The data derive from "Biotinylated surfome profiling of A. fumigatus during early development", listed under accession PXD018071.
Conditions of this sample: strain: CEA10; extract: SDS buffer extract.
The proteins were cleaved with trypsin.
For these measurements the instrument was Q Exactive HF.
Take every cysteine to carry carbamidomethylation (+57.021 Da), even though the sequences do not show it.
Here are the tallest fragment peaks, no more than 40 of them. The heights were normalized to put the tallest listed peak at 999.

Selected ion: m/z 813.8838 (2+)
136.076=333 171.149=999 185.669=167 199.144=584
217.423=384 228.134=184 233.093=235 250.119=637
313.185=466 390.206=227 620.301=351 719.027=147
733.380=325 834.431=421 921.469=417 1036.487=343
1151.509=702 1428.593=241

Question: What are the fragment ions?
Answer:
  171.149 a2
  1151.509 y10
  199.144 b2
  313.185 b3
  834.431 y7
  921.469 y8
  620.301 y5
  1036.487 y9
  136.076 imm(Y)
  733.380 y6
  390.206 y3

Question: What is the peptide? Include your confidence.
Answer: VVNYDDSTLTENTR
Estimated probability: 0.99

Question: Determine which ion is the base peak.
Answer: m/z 171.149 is due to a2, that is, the first 2 residues (VV), charge 1+, minus CO.

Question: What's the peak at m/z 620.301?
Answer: m/z 620.301 is due to y5, that is, the last 5 residues (TENTR), charge 1+.

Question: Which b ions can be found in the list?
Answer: b2 and b3.

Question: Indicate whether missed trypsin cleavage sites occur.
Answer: No missed sites.